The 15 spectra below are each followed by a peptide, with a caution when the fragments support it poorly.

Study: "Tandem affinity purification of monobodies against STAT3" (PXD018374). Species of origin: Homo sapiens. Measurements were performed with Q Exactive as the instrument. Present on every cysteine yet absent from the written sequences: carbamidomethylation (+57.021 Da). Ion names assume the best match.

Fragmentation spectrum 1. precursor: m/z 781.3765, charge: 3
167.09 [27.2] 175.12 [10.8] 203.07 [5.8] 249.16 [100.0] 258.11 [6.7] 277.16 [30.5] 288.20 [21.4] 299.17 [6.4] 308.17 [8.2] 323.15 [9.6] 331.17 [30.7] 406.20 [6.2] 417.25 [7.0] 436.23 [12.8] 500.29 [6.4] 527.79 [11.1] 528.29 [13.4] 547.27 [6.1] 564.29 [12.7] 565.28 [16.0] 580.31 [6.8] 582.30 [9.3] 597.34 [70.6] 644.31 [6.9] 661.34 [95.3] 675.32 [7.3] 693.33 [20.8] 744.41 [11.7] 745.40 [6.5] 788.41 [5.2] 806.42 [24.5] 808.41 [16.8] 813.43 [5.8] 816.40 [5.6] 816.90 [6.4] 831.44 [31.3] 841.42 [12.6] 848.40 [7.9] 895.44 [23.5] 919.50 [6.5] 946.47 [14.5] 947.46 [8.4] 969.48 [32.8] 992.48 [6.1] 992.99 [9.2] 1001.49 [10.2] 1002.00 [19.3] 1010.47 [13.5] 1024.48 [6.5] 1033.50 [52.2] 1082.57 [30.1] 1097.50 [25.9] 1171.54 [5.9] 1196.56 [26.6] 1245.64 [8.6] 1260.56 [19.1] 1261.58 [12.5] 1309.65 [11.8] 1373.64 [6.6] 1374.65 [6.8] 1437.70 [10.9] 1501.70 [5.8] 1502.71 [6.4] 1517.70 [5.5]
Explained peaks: no assignments
Peptide call: no reliable match
Observed mass: 2341.108 Da

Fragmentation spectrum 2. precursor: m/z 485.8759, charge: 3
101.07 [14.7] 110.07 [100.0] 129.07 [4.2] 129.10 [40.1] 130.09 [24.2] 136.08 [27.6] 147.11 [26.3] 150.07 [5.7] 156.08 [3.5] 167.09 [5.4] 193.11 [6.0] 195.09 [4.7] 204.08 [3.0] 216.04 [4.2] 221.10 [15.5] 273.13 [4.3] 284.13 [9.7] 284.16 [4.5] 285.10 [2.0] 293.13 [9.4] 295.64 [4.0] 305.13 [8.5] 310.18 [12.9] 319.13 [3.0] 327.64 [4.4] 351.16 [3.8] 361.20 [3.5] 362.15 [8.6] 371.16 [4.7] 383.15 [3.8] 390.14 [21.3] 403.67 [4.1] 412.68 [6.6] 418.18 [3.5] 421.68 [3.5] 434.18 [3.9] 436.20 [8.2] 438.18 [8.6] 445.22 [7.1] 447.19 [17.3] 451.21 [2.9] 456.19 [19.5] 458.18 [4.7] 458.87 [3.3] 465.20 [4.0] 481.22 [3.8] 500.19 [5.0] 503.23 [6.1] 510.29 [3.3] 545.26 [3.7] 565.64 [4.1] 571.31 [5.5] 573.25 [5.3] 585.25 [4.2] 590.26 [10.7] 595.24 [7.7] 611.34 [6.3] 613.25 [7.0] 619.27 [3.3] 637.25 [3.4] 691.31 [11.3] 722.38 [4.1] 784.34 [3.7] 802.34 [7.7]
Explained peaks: 147.11 (y1) | 390.14 (y2) | 503.23 (y3) | 590.26 (y4) | 691.31 (y5) | 285.10 (b2) | 500.19 (b5) | 637.25 (b6) | 319.13 (b6++) | 383.15 (b7++) | 129.10 (y1-H2O) | 130.09 (y1-NH3) | 802.34 (y6-NH3) | 221.10 (b2-CH4SO) | 436.20 (b5-CH4SO) | 573.25 (b6-CH4SO) | 167.09 (GH-CO internal) | 195.09 (GH internal) | 101.07 (immonium Q) | 110.07 (immonium H) | 136.08 (immonium Y) | 216.04 (immonium Y(ph))
Peptide call: HM(ox)ASGHQTSLY(ph)K [high, 95%]
Modified residues: oxidation on M2 and phosphorylation on Y11 | Observed mass: 1454.606 Da

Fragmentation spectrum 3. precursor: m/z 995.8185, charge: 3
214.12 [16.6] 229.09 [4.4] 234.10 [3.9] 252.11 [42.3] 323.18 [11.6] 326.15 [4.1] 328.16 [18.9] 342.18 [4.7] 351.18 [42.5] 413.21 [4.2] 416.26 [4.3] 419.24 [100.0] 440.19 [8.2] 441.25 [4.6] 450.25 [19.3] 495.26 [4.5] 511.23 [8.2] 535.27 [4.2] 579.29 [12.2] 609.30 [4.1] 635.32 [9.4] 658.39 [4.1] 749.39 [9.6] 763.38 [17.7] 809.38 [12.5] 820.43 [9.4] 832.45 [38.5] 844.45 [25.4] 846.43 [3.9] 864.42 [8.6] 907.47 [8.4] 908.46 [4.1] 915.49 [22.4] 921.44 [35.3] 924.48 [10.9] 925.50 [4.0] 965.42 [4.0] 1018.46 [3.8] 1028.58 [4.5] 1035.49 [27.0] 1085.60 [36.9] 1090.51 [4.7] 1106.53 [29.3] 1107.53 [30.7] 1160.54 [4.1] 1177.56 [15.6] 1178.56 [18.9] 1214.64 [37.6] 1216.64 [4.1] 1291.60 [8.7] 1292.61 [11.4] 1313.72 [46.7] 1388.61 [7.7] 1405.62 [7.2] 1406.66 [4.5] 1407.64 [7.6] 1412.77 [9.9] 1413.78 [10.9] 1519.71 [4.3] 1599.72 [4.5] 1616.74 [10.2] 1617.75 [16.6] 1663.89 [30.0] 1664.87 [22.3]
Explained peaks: no assignments
Peptide call: none found
Observed mass: 2984.434 Da

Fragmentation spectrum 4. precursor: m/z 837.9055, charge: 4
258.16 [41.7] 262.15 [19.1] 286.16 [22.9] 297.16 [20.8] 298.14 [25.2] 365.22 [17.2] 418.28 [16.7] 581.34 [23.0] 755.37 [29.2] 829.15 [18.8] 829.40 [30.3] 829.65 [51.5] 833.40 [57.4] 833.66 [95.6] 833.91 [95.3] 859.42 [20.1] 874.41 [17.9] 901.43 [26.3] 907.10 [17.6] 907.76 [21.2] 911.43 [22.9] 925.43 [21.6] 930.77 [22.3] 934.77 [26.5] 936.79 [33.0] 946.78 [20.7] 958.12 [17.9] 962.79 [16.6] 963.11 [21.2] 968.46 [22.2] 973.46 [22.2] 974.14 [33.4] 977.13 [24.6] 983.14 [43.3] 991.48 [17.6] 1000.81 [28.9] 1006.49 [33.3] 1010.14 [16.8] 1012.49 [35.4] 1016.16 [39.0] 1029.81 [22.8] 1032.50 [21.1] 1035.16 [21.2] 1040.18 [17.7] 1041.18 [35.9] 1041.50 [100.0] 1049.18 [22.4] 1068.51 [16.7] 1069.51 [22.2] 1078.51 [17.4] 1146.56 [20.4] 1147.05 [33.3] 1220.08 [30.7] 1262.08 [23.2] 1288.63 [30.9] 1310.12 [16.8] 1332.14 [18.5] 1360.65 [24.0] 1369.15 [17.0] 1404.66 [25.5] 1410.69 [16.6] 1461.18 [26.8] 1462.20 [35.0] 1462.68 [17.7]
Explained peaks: no assignments
Peptide call: unidentified
Observed mass: 3347.593 Da

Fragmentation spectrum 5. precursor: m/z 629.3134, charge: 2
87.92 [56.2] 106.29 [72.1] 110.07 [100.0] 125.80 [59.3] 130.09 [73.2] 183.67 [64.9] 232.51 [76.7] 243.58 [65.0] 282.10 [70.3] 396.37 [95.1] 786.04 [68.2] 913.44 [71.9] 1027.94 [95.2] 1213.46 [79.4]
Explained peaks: no assignments
Peptide call: unidentified
Observed mass: 1256.612 Da

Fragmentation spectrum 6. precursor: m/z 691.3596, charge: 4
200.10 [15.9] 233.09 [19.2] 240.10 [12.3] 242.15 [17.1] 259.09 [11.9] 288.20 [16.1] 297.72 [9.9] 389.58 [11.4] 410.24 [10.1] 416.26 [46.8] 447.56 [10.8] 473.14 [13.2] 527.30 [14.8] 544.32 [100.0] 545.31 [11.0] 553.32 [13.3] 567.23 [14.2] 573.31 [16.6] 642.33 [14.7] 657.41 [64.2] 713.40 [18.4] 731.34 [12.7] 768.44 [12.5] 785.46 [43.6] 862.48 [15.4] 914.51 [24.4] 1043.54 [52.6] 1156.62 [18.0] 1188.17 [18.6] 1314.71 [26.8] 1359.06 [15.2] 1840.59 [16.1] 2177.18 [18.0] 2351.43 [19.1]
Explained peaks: no assignments
Peptide call: no reliable match
Observed mass: 2761.409 Da

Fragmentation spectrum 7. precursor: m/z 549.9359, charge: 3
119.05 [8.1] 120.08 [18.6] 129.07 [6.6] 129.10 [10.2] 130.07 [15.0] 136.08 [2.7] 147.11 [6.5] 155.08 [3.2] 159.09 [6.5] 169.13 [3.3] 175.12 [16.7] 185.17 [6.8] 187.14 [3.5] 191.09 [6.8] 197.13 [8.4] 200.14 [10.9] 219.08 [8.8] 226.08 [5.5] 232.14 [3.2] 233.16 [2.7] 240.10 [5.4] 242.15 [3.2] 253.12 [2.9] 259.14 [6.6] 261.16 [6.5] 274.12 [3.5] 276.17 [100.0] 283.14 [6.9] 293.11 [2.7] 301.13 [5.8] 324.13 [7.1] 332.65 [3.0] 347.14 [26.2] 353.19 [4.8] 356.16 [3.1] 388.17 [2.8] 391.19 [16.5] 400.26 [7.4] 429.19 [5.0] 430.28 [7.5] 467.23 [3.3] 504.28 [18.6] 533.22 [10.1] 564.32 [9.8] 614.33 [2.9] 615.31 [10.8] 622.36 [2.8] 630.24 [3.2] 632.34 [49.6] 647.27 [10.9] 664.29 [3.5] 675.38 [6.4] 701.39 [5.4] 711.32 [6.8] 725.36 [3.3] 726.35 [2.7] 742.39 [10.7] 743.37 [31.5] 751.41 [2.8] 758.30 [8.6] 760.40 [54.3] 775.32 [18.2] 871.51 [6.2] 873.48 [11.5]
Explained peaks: 175.12 (y1) | 276.17 (y2) | 391.19 (y3) | 504.28 (y4) | 632.34 (y5) | 760.40 (y6) | 873.48 (y7) | 219.08 (b2) | 347.14 (b3) | 533.22 (b4) | 647.27 (b5) | 775.32 (b6) | 259.14 (y2-NH3) | 614.33 (y5-H2O) | 615.31 (y5-NH3) | 742.39 (y6-H2O) | 743.37 (y6-NH3) | 155.08 (b2-CH4SO) | 283.14 (b3-CH4SO) | 630.24 (b5-NH3) | 711.32 (b6-CH4SO) | 758.30 (b6-NH3) | 191.09 (a2) | 242.15 (QL internal) | 301.13 (WN internal) | 429.19 (QWN internal) | 159.09 (immonium W)
Peptide call: M(ox)AQWNQLQQLDTR [very high, 99%]
Modified residues: oxidation on M1 | Protein match: Signal transducer and activator of transcription 3 (STAT3, P40763) | Protein's organism: Homo sapiens | Observed mass: 1646.786 Da

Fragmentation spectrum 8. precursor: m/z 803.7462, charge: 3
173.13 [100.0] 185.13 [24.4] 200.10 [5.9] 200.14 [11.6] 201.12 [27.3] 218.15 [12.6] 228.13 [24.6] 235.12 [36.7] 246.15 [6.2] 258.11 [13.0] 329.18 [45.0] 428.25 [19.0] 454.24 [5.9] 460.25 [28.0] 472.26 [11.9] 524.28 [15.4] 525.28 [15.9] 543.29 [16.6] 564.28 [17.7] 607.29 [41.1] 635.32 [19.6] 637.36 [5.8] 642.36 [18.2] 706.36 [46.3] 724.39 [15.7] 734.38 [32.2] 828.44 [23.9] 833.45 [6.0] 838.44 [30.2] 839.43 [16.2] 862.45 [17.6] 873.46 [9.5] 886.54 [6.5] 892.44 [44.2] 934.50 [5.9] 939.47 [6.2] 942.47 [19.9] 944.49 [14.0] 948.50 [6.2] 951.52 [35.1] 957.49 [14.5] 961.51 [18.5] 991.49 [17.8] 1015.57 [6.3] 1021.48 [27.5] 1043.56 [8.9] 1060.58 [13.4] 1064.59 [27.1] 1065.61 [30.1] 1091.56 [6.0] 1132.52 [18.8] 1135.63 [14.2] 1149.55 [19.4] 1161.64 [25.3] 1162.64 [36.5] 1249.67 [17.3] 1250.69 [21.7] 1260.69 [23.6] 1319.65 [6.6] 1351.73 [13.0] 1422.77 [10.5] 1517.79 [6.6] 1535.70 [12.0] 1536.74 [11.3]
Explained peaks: 218.15 (y2) | 460.25 (y4) | 607.29 (y5) | 706.36 (y6) | 892.44 (y7) | 1021.48 (y8) | 1149.55 (y9) | 1319.65 (y11) | 1535.70 (y13) | 991.49 (y17++) | 201.12 (b2) | 329.18 (b3) | 428.25 (b4) | 1161.64 (b11) | 1260.69 (b12) | 1517.79 (b14) | 200.14 (y2-H2O) | 543.29 (y5-CH4SO) | 642.36 (y6-CH4SO) | 828.44 (y7-CH4SO) | 957.49 (y8-CH4SO) | 1132.52 (y9-NH3) | 173.13 (a2) | 200.10 (QA internal) | 228.13 (VQ internal) | 235.12 (PH internal) | 258.11 (QE internal) | 564.28 (PHITD internal) | 635.32 (PHITDA internal)
Peptide call: TVQVVPHITDAVQEWVM(ox)NQAK [very high, 99%]
Modified residues: oxidation on M17 | Protein match: CTP synthase 2 (CTPS2, Q9NRF8) | Protein's organism: Homo sapiens | Observed mass: 2408.217 Da

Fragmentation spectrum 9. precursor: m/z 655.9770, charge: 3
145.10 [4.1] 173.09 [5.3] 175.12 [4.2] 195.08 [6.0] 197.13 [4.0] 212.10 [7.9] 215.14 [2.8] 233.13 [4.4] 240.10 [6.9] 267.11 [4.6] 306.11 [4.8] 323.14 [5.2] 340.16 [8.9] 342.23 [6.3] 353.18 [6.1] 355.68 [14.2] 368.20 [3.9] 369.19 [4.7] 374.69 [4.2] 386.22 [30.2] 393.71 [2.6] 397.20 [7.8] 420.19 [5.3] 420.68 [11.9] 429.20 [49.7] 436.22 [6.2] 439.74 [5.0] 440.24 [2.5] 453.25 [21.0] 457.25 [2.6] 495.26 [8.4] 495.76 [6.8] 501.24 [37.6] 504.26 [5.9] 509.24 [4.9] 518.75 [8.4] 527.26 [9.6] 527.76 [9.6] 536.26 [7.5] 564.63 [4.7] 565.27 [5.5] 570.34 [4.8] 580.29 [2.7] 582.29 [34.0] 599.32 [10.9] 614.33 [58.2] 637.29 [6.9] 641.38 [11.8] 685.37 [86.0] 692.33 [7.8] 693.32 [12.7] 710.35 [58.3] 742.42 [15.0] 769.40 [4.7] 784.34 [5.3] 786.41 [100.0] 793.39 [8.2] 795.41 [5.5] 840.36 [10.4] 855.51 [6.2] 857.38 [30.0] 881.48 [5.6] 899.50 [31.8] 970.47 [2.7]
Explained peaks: no assignments
Peptide call: unassigned
Observed mass: 1964.909 Da

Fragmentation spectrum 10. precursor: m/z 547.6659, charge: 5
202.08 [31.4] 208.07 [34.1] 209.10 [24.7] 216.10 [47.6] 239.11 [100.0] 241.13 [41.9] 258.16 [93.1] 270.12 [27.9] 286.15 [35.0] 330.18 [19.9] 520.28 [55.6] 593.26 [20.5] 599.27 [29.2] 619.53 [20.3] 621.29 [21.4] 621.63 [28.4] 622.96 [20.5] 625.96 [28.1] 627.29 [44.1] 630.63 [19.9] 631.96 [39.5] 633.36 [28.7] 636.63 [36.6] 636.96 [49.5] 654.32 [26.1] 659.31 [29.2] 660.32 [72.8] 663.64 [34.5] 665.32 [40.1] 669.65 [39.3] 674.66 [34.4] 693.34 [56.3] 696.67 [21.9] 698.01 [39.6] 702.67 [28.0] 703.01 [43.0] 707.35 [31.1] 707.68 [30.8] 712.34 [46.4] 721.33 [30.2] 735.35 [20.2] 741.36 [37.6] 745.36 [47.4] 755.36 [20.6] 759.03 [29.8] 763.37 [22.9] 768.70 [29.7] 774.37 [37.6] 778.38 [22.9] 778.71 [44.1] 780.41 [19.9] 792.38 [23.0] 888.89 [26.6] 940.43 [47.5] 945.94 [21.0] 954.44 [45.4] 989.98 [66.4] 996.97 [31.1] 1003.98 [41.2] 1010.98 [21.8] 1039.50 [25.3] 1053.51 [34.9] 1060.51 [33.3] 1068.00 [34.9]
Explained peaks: no assignments
Peptide call: unidentified
Observed mass: 2733.293 Da

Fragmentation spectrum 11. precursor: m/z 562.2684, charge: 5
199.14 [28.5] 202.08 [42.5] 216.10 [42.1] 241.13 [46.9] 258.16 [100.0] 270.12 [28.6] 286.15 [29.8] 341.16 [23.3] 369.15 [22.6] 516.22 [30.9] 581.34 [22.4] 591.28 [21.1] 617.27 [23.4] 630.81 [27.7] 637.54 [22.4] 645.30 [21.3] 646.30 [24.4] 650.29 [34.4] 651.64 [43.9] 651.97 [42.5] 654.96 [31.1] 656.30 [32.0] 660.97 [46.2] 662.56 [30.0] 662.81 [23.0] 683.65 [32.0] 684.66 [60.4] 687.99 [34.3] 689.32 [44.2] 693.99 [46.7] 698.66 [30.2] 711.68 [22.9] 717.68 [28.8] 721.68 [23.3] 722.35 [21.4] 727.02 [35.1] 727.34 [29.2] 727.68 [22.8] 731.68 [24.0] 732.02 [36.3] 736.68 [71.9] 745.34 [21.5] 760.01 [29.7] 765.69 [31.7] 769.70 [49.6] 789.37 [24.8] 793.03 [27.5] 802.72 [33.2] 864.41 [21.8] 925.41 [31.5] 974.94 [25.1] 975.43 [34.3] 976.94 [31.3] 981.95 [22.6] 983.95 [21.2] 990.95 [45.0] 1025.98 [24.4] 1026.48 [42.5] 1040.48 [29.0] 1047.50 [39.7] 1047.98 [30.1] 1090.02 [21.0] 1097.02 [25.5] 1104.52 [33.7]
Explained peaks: no assignments
Peptide call: unassigned
Observed mass: 2806.306 Da

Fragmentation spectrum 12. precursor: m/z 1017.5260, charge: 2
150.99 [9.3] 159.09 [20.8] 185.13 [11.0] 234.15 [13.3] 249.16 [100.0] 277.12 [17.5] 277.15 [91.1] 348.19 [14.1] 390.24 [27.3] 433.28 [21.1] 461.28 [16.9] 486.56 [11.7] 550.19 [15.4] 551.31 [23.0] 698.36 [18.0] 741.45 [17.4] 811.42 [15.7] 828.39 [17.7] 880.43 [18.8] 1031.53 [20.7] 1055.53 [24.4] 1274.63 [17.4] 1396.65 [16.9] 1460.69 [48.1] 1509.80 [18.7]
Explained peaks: 234.15 (y2) | 551.31 (y5) | 698.36 (y6) | 811.42 (y7) | 1031.53 (y9) | 1274.63 (y11) | 1460.69 (y12) | 277.15 (b2) | 390.24 (b3) | 461.28 (b4) | 249.16 (a2) | 433.28 (a4) | 185.13 (LA internal) | 348.19 (FIS internal) | 159.09 (immonium W)
Peptide call: YILALWNEGYIM(ox)GFISK [very high, 99%]
Modified residues: oxidation on M12 | Protein match: Signal transducer and activator of transcription 3 (STAT3, P40763) | Protein's organism: Homo sapiens | Observed mass: 2033.037 Da

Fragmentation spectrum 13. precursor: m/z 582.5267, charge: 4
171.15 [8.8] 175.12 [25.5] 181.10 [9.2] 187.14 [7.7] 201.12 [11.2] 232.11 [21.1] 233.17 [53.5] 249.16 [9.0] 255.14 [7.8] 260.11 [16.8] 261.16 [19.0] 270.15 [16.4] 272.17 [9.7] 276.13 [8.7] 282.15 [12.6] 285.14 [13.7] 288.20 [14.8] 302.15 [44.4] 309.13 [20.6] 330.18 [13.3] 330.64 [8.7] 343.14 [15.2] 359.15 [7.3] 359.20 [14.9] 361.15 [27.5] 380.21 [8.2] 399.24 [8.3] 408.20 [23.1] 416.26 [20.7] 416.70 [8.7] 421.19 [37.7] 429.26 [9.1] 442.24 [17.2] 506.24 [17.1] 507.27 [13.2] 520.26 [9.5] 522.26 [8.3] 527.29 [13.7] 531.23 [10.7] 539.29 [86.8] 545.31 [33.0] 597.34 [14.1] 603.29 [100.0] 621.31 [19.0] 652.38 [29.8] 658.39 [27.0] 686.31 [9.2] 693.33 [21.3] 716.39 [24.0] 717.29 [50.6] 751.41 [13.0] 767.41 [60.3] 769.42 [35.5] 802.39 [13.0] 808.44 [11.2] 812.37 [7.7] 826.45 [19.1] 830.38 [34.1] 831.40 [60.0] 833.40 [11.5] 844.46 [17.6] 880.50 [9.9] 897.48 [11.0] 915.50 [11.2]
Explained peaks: 175.12 (y1) | 272.17 (y2) | 359.20 (y3) | 506.24 (y4) | 603.29 (y5) | 302.15 (y5++) | 716.39 (y6) | 831.40 (y7) | 261.16 (b2) | 421.19 (b3) | 520.26 (b4) | 621.31 (b5) | 255.14 (y2-NH3) | 442.24 (y4-CH4SO) | 539.29 (y5-CH4SO) | 270.15 (y5-CH4SO++) | 652.38 (y6-CH4SO) | 767.41 (y7-CH4SO) | 880.50 (y8-CH4SO) | 233.17 (a2) | 343.14 (CVT-H2O internal) | 361.15 (CVT internal)
Peptide call: FICVTPTTCSNTIDLPM(ox)SPR isolated at M+1 [high, 85%]; else FICVTPTTCSN(deam)TIDLPM(ox)SPR [very low, 10%]
The 1 Da shift has two readings: isotope or deamidation.
Modified residues: oxidation on M17 | Protein match: Signal transducer and activator of transcription 3 (STAT3, P40763) | Protein's organism: Homo sapiens | Observed mass: 2326.078 Da (M+1 peak)

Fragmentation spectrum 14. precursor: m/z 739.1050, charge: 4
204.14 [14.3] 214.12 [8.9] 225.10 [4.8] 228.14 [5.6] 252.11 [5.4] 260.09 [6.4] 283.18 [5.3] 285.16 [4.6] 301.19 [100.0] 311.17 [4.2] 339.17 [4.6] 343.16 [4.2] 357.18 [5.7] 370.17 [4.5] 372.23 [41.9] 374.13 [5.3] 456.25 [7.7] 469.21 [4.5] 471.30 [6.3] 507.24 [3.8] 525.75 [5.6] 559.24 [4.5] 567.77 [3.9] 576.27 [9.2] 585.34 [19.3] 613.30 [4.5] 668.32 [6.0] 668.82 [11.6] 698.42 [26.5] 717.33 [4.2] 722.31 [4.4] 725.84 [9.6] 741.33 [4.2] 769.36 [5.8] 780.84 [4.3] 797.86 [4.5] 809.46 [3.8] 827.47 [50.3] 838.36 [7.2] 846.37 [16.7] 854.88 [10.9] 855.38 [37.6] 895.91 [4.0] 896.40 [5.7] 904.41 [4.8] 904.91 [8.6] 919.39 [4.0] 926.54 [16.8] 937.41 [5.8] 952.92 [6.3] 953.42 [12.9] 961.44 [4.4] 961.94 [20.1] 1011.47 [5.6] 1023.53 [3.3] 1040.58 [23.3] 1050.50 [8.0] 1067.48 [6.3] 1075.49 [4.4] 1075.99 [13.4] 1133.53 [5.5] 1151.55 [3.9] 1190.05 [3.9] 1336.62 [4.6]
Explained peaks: no assignments
Peptide call: no confident match
Observed mass: 2952.391 Da

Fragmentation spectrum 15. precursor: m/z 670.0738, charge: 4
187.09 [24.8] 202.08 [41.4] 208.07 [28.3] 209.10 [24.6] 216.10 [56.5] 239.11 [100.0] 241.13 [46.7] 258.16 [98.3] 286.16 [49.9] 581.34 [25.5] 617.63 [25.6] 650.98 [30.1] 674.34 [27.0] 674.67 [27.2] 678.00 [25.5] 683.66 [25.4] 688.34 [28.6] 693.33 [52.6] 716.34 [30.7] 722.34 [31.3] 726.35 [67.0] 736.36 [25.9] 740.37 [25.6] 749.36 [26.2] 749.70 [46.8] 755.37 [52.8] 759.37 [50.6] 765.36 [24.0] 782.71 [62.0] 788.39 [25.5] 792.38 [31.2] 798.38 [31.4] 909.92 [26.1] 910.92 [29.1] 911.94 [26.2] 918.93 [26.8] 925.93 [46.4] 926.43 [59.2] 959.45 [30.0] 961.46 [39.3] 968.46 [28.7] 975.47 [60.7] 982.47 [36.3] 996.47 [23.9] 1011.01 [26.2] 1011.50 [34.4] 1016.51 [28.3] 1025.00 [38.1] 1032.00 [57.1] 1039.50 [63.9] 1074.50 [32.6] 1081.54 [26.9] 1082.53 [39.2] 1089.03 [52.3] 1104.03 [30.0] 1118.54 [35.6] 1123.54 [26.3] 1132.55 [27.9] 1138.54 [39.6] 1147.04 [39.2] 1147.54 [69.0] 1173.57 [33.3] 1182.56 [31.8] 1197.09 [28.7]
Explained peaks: no assignments
Peptide call: unassigned
Observed mass: 2676.266 Da